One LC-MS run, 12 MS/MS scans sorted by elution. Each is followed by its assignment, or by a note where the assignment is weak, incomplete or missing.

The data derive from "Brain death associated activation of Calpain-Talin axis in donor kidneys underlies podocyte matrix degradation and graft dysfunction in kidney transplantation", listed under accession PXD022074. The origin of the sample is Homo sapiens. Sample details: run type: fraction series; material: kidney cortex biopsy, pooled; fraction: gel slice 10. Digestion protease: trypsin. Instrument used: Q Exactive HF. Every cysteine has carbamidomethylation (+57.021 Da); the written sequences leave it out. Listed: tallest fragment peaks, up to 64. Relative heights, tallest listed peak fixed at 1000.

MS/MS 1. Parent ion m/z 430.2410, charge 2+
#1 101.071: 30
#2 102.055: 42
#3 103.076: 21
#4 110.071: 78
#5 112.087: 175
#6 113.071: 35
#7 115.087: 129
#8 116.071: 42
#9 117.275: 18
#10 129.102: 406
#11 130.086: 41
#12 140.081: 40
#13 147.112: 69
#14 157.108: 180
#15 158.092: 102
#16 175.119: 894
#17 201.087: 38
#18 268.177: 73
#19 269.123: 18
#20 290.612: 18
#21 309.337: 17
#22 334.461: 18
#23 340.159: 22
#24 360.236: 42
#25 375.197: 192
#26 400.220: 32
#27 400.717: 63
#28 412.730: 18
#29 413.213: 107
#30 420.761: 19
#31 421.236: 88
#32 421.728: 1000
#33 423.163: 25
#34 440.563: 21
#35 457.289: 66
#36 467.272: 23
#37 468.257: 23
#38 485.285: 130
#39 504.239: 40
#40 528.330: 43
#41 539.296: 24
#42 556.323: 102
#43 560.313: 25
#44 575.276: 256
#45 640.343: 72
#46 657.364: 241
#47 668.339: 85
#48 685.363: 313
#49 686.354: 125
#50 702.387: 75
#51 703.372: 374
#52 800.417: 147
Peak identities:
175.119  y1 +R
375.197  y3 +AE
504.239  y4 +E
575.276  y5 +A
703.372  y6 +K
485.285  b4
556.323  b5 +A
685.363  b6 +E
157.108  y1-H2O
158.092  y1-NH3
686.354  y6-NH3
268.177  b2-NH3
467.272  b4-H2O
468.257  b4-NH3
539.296  b5-NH3
668.339  b6-NH3
457.289  a4
657.364  a6
421.236  prec-H2O++
421.728  prec-NH3++
201.087  int. AE
400.220  int. KAEA
102.055  imm. E
112.087  imm. R-NH3
Peptide call: RKAEAER 0.99

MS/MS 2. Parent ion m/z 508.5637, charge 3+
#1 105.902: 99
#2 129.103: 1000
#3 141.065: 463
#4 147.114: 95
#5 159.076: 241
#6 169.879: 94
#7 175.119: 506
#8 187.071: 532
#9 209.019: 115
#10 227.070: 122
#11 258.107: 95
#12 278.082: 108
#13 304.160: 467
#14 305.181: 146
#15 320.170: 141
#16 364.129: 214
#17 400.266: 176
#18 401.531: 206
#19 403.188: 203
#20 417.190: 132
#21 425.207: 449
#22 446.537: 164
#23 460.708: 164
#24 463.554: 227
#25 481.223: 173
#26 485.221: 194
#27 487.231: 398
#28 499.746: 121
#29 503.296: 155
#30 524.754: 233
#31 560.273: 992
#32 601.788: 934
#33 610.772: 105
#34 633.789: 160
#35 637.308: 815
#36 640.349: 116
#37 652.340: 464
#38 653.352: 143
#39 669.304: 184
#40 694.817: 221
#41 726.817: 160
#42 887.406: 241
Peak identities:
175.119  y1 +R
304.160  y2 +E
403.188  y6++
460.708  y7++ +D
524.754  y8++ +K
560.273  y9++ +A
633.789  y10++ +M[Oxidation]
669.304  y11++ +A
726.817  y12++ +D
187.071  b2 +AD
258.107  b3 +A
610.772  b11++
601.788  y10-CH4SO++
637.308  y11-CH4SO++
694.817  y12-CH4SO++
159.076  a2
487.231  prec-CH4SO+++
Peptide call: ADAM[Oxidation]AKDRSEEER 0.99

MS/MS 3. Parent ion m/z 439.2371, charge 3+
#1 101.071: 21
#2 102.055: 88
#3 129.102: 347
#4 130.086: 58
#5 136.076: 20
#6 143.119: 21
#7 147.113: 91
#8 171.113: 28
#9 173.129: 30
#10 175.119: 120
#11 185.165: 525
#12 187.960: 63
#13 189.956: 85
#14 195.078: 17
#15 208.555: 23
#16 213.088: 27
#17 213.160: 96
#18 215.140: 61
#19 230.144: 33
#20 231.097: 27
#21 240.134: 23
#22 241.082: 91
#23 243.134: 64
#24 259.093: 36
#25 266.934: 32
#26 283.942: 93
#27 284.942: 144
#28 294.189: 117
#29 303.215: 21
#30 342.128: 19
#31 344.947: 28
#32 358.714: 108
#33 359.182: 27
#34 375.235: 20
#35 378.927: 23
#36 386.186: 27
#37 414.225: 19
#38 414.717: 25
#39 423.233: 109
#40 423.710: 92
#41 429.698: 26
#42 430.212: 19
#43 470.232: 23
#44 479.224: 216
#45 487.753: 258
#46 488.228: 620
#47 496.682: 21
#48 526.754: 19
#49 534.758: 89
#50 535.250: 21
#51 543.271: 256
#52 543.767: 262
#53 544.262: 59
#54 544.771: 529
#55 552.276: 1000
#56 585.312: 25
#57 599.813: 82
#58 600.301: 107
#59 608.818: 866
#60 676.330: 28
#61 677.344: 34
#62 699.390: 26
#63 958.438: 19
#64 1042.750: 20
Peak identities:
147.113  y1 +K
303.215  y2 +R
294.189  y4++ +QR
358.714  y5++ +E
423.233  y6++ +E
487.753  y7++ +E
552.276  y8++ +E
608.818  y9++ +L
213.160  b2 +VL
129.102  y1-H2O
130.086  y1-NH3
699.390  y5-NH3
414.225  y6-H2O++
414.717  y6-NH3++
543.271  y8-H2O++
543.767  y8-NH3++
599.813  y9-H2O++
600.301  y9-NH3++
185.165  a2
215.140  int. LE-CO
231.097  int. EE-CO
241.082  int. EE-H2O
243.134  int. LE
259.093  int. EE
101.071  imm. Q
102.055  imm. E
Peptide call: VLEEEEQRRK 0.99

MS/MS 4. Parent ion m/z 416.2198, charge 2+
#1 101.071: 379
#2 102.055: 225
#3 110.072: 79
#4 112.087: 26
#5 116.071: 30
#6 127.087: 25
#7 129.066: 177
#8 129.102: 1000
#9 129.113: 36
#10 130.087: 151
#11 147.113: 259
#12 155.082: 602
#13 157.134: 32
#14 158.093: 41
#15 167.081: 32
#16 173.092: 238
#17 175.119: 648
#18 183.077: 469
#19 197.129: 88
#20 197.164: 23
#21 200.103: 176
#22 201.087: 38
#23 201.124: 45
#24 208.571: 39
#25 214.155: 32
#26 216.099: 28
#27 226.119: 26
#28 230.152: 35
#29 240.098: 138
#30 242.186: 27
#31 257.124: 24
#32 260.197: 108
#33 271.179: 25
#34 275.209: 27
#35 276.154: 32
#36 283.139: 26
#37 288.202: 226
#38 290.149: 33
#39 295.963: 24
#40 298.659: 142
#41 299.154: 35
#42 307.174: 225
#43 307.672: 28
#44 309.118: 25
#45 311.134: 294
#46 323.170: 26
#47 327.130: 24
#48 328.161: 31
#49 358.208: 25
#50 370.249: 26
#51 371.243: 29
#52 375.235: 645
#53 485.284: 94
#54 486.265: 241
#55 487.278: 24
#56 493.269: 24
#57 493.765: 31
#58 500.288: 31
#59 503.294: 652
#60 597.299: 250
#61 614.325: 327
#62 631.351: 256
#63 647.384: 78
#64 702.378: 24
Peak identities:
175.119  y1 +R
288.202  y2 +L
375.235  y3 +S
503.294  y4 +Q
631.351  y5 +Q
201.087  b2 +EA
158.093  y1-NH3
271.179  y2-NH3
358.208  y3-NH3
485.284  y4-H2O
486.265  y4-NH3
614.325  y5-NH3
307.174  y5-H2O++
183.077  b2-H2O
311.134  b3-H2O
102.055  a1
173.092  a2
200.103  int. AQ
201.124  int. SL
216.099  int. QS
257.124  int. QQ
328.161  int. AQQ
101.071  imm. Q
112.087  imm. R-NH3
129.113  imm. R
Peptide call: EAQQSLR 0.95

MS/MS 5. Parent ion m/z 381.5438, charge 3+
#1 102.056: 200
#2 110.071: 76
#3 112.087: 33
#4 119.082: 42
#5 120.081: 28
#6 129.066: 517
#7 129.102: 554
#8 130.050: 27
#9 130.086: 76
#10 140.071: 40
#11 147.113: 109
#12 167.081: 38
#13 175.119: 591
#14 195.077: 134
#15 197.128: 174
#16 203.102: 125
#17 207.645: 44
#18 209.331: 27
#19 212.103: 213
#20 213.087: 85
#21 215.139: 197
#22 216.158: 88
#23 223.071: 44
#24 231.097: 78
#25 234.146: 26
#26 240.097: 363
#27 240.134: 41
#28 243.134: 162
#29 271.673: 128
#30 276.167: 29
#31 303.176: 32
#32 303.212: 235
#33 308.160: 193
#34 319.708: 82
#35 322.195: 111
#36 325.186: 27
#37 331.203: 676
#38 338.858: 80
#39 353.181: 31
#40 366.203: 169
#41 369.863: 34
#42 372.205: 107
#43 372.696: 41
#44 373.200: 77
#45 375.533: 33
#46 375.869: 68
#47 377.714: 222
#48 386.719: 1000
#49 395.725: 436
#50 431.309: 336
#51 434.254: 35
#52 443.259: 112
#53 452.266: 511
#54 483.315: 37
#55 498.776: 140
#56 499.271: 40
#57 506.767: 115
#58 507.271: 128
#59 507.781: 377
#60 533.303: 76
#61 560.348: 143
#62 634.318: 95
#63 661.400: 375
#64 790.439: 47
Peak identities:
175.119  y1 +R
303.212  y2 +K
431.309  y3 +K
216.158  y3++
560.348  y4 +E
661.400  y5 +T
331.203  y5++
790.439  y6 +E
395.725  y6++
452.266  y7++ +L
240.097  b2 +[Gln->pyro-Glu]-QQ
353.181  b3 +L
207.645  y3-NH3++
271.673  y4-H2O++
322.195  y5-H2O++
386.719  y6-H2O++
443.259  y7-H2O++
507.781  y8-NH3++
223.071  b2-NH3
212.103  a2
325.186  a3
375.869  prec-NH3+++
203.102  int. ET-CO
213.087  int. ET-H2O
215.139  int. LE-CO
231.097  int. ET
243.134  int. LE
102.056  imm. E
112.087  imm. R-NH3
Peptide call: [Gln->pyro-Glu]-QQLETEKKR 0.99

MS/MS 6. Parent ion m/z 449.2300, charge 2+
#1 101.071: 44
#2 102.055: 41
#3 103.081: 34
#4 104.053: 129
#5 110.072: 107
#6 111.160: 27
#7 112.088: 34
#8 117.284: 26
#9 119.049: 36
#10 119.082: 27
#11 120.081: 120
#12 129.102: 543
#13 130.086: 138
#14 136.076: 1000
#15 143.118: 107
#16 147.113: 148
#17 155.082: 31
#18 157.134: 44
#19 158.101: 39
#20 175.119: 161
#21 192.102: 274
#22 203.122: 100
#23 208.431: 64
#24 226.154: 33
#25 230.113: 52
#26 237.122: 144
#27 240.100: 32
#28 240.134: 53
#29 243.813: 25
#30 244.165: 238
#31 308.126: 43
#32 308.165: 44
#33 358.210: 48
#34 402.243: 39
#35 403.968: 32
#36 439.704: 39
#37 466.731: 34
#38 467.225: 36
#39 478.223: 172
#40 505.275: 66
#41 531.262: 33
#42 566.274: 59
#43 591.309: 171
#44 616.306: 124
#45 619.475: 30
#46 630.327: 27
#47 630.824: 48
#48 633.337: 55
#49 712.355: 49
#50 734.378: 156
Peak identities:
147.113  y1 +K
244.165  y2 +P
358.210  y3 +N
505.275  y4 +F
633.337  y5 +Q
734.378  y6 +T
129.102  y1-H2O
130.086  y1-NH3
226.154  y2-H2O
616.306  y5-NH3
237.122  a2
230.113  int. TQ
101.071  imm. Q
120.081  imm. F
136.076  imm. Y
Peptide call: YTQFNPK 0.90

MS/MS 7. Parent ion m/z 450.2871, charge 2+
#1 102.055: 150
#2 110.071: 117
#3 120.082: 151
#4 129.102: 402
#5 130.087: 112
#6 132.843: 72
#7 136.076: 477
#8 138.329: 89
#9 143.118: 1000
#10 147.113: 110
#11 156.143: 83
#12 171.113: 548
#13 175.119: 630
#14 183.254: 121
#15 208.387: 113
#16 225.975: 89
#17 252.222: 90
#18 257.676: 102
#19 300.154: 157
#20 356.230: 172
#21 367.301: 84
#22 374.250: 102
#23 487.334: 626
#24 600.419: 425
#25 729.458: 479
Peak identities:
175.119  y1 +R
374.250  y3 +AK
487.334  y4 +L
600.419  y5 +I
729.458  y6 +E
171.113  b2 +GL
300.154  b3 +E
356.230  y6-H2O++
143.118  a2
102.055  imm. E
Peptide call: GLEILAKR 0.99

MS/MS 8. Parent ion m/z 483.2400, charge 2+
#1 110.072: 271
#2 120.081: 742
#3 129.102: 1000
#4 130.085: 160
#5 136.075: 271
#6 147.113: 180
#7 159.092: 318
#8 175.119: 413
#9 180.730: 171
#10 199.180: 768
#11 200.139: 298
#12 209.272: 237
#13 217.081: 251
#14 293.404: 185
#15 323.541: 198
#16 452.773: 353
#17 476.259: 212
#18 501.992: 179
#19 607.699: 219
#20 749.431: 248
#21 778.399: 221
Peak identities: none made
Peptide call: no confident match

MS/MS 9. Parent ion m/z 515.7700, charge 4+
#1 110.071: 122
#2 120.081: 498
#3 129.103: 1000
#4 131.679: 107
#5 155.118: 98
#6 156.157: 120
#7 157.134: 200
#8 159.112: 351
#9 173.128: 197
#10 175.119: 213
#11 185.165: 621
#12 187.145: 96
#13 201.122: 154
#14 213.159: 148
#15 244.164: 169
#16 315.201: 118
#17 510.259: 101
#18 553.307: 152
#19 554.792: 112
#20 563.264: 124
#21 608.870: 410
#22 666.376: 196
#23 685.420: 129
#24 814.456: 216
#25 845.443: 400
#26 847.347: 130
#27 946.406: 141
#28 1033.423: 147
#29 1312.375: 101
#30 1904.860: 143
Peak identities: none made
Peptide call: no confident match

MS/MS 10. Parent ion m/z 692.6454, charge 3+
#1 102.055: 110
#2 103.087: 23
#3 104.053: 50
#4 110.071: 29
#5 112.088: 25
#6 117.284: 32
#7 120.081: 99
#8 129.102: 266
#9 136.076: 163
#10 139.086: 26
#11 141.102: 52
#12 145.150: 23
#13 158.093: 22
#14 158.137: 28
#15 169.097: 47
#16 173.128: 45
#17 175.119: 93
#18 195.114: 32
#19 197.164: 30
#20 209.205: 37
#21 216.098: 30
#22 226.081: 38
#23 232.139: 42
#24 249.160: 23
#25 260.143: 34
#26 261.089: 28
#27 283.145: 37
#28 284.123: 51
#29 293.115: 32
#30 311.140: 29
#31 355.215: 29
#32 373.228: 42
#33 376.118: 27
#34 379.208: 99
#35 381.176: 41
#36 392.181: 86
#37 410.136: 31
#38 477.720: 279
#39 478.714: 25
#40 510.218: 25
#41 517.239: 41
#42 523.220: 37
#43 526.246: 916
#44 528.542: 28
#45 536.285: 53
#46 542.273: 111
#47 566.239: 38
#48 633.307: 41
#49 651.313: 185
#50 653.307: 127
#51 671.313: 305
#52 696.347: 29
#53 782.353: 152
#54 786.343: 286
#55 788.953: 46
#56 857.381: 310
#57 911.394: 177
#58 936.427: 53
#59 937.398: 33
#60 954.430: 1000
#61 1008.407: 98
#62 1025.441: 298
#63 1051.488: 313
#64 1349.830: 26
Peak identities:
175.119  y1 +R
232.139  y2 +G
379.208  y3 +F
542.273  y4 +Y
671.313  y5 +E
786.343  y6 +D
857.381  y7 +A
954.430  y8 +P
477.720  y8++
1051.488  y9 +P
526.246  y9++
260.143  b2 +KM
373.228  b3 +L
536.285  b4 +Y
651.313  b5 +D
782.353  b6 +M
911.394  b7 +E
1025.441  b8 +N
158.093  y1-NH3
653.307  y5-H2O
936.427  y8-H2O
937.398  y8-NH3
517.239  y9-H2O++
355.215  b3-H2O
633.307  b5-H2O
1008.407  b8-NH3
141.102  int. PA-CO
169.097  int. PA
195.114  int. PP
261.089  int. ME
283.145  int. YF-CO
284.123  int. PAD
293.115  int. EY
311.140  int. YF
376.118  int. DME
381.176  int. PPAD
392.181  int. LYD
410.136  int. YDM
510.218  int. PPADE
523.220  int. MLYD
102.055  imm. E
104.053  imm. M
112.088  imm. R-NH3
120.081  imm. F
136.076  imm. Y
Peptide call: KMLYDMENPPADEYFGR 0.99

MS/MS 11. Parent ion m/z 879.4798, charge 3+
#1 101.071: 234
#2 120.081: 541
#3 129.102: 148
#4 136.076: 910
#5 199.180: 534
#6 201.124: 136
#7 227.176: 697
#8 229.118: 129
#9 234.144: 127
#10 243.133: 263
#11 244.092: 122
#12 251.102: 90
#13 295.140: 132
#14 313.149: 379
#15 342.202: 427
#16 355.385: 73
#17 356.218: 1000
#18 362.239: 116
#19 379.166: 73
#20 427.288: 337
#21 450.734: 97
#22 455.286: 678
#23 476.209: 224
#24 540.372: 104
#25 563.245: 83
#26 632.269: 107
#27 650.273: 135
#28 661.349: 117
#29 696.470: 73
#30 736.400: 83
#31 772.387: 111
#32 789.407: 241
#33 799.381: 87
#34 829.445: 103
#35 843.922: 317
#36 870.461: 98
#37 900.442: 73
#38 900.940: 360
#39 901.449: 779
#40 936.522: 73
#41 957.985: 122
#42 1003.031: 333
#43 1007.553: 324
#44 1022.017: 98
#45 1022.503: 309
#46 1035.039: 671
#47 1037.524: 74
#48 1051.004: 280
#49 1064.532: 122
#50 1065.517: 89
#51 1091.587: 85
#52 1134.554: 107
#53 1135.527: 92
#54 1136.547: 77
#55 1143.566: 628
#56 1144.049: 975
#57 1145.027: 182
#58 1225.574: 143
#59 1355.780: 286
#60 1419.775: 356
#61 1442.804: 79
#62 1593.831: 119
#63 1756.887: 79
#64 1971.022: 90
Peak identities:
362.239  y3 +SKK
736.400  y6 +M[Oxidation]NL
936.522  y8 +TV
1007.553  y9 +A
1419.775  y13
1593.831  y15 +SS
1756.887  y16 +Y
1035.039  y19++ +PSQ
1091.587  y20++ +I
227.176  b2 +LL
356.218  b3 +E
455.286  b4 +V
129.102  y1-H2O
1355.780  y13-CH4SO
870.461  y16-NH3++
1003.031  y19-CH4SO++
199.180  a2
427.288  a4
295.140  int. PSQ-H2O
313.149  int. PSQ
342.202  int. LEV
563.245  int. PSQYS
101.071  imm. Q
136.076  imm. Y
Peptide call: LLEVIPSQYSSPTTIATVM[Oxidation]NLSKK 0.90

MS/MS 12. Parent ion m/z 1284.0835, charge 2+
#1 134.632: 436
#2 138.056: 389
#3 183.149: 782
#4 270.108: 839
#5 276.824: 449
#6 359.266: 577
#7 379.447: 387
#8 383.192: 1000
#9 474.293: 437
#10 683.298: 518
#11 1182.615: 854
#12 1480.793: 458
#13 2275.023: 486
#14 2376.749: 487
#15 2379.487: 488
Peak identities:
359.266  y3 +LVK
474.293  y4 +D
1182.615  y11
270.108  b3 +GDP
383.192  b4 +I
683.298  b7 +GDQ
Peptide call: GDPIGDQWEEEEGGFNYAVDLVK 0.90